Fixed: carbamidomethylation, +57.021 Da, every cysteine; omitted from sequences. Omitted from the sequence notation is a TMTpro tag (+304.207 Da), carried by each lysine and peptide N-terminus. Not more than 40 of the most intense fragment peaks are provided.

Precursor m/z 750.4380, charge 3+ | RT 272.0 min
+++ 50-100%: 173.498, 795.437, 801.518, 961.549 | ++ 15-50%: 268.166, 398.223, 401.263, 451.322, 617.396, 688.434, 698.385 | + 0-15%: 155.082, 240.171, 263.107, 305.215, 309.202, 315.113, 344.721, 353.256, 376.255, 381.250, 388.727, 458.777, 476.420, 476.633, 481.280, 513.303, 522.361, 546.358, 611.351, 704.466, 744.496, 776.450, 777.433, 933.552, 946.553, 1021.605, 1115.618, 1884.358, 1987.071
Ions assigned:
451.322  y1 +K
611.351  y2 +C
698.385  y3 +S
795.437  y4 +P
398.223  y4^2+
1021.605  y6 +LL
376.255  b1 +A
546.358  b3 +GI
617.396  b4 +A
688.434  b5 +A
801.518  b6 +L
961.549  b7 +C
1115.618  b9 +PG
777.433  y4-H2O
933.552  a7
155.082  int(PG)
268.166  int(PGL)
315.113  int(CPG)
381.250  int(PGLL)
305.215  intact tag
Peptide call: AGIAALCPGLLLPSCK, probability 0.99
Elemental formula: C88[13C]14H175N21[15N]4O26S2; Calculated monoisotopic mass: 2248.2933 Da; Protein: Ribonuclease inhibitor (Rnh1, Q91VI7); Position in protein: 237-252; Organism: Mus musculus; Precursor neutral mass: 2248.292 Da; Peptide ends: one end was not made by the enzyme; Order not shown by the fragments: G2-I3, P8-G9

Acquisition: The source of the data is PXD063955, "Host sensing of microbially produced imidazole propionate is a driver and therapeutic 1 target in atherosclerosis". Derived from Mus musculus. The proteins underwent trypsin digestion. Instrument used: Orbitrap Fusion. Fragmentation used: HCD.